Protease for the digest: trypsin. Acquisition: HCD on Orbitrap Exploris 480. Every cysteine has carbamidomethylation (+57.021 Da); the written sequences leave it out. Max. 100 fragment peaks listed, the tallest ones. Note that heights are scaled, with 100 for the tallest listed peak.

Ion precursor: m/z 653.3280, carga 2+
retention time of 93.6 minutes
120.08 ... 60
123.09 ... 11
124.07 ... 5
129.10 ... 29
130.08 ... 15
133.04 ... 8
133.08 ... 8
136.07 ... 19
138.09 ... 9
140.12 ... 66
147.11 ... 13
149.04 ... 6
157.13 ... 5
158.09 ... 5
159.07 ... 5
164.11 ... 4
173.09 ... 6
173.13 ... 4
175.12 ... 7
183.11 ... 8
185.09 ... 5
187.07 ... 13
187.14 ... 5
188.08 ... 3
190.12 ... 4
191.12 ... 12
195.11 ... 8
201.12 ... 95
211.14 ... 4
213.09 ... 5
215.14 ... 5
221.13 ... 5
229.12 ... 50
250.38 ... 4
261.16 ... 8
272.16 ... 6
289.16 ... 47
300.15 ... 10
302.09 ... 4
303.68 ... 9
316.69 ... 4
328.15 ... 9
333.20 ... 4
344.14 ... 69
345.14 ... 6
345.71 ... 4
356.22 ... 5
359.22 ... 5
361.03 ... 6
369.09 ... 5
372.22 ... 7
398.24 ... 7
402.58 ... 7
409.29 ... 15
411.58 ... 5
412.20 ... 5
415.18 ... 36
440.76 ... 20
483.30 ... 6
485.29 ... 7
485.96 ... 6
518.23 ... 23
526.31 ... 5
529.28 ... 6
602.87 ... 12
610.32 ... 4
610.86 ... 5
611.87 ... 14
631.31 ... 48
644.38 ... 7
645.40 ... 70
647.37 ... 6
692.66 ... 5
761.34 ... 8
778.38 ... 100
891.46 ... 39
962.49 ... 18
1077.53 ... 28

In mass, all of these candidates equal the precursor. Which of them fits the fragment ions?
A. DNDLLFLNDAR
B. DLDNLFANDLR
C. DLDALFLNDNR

C
b and y ions matched to peaks: 1 for A, 5 for B and 11 for C.

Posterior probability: 0.99
Fragment assignments: 175.12: y1 | 289.16: y2 | 518.23: y4 | 631.31: y5 | 778.38: y6 | 891.46: y7 | 962.49: y8 | 1077.53: y9 | 229.12: b2 | 344.14: b3 | 415.18: b4 | 158.09: y1-NH3 | 761.34: y6-NH3 | 201.12: a2 | 159.07: internal DA-CO | 187.07: internal DA | 261.16: internal LF | 300.15: internal LDA | 120.08: imm F